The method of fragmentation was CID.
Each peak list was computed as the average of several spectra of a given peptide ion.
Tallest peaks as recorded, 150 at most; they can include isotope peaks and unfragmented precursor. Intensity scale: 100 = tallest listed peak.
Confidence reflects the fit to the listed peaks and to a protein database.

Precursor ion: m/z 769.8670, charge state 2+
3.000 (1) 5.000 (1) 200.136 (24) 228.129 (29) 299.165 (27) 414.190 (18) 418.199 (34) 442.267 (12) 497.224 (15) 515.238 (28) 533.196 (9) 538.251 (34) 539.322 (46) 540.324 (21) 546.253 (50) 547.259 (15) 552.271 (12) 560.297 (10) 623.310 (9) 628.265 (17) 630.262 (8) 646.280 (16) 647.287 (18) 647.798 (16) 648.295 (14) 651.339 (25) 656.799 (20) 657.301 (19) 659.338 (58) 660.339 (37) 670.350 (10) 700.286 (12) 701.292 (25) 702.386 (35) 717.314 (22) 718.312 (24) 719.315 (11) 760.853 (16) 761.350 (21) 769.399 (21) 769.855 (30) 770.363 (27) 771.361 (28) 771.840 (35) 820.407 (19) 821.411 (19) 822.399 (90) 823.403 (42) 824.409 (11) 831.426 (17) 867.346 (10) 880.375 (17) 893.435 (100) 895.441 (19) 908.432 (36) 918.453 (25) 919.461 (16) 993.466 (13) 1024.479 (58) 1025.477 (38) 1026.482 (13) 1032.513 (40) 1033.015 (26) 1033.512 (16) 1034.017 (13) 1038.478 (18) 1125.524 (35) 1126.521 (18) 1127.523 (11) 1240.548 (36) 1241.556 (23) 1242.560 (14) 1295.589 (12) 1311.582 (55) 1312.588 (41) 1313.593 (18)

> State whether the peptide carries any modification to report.
No, none to report.

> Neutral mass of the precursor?
1537.719 Da, the result of (m/z minus 1.00728) times 2.

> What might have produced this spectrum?
  NIADTMAYLQGEGR (confident)

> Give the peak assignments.
200.136: a2+, 228.129: b2+, 299.165: b3+, 414.190: b4+, 418.199: y4+, 497.224: b5-H2O+, 515.238: b5+, 546.253: y5+, 547.259: y5+ iso1, 628.265: b6-H2O+, 646.280: b6+, 647.287: y12-H2O++, 647.798: y12-H2O++ iso1, 648.295: y12-H2O++ iso2, 659.338: y6+, 660.339: y6+ iso1, 700.286: b7-NH3+, 717.314: b7+, 760.853: parent-H2O++, 761.350: parent-NH3++, 769.855: parent++, 770.363: parent++ iso1, 822.399: y7+, 823.403: y7+ iso1, 824.409: y7+ iso2, 880.375: b8+, 893.435: y8+, 993.466: b9+, 1024.479: y9+, 1025.477: y9+ iso1, 1026.482: y9+ iso2, 1125.524: y10+, 1126.521: y10+ iso1, 1127.523: y10+ iso2, 1240.548: y11+, 1241.556: y11+ iso1, 1242.560: y11+ iso2, 1311.582: y12+, 1312.588: y12+ iso1, 1313.593: y12+ iso2